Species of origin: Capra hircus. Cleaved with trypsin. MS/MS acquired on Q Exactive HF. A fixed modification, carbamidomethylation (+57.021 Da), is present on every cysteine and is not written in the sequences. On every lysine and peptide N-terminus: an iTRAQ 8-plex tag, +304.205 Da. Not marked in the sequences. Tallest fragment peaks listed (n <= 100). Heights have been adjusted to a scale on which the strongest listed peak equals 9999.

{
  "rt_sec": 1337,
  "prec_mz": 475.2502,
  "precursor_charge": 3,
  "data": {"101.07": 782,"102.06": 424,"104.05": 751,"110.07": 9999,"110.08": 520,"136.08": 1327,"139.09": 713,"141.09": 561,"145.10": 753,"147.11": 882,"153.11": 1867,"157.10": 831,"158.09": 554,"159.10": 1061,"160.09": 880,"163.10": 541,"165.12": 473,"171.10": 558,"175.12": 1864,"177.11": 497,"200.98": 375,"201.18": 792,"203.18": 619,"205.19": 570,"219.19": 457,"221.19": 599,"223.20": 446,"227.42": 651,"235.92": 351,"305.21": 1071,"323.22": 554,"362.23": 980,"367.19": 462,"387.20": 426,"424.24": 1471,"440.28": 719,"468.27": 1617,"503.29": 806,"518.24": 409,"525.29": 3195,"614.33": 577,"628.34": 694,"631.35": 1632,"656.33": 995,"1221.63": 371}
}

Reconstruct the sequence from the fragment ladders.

From precursor m/z 475.2502 and charge 3+, the neutral mass comes to 1422.729 Da.

From the C-terminus, the y series, with water plus one proton (19.018) as its origin:
y1 175.12: +156.10 = R
y? 503.29: +328.17 = a gap that this step does not resolve
y? 631.35: +128.06 = Q
MH+ - last y ion: 792.39 = a gap that this step does not resolve

b ladder from the N-terminus, baseline proton = 1.007:
b1 468.27: +467.26 = Y with the terminal +304.21
b2 525.29: +57.02 = G
b3 656.33: +131.04 = M

Across the two ladders, b 656.33 to the complement of y 631.35: 137.06 = H

These steps get as far as YGMHQ[328.17 Da]R, leaving the gaps open.

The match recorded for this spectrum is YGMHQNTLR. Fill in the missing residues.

328.17 Da is NTL, whose residues add up to 328.175.
Its calculated mass is 1422.734 Da, and the precursor gives 1422.729.

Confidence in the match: 99%
Fragment matches: 175.12 -> y1; 503.29 -> y4; 631.35 -> y5; 468.27 -> b1; 525.29 -> b2; 656.33 -> b3; 518.24 -> b6^2; 158.09 -> y1-17; 614.33 -> y5-17; 440.28 -> a1; 628.34 -> a3; 101.07 -> imm(Q); 104.05 -> imm(M); 110.07 -> imm(H); 136.08 -> imm(Y); 305.21 -> whole tag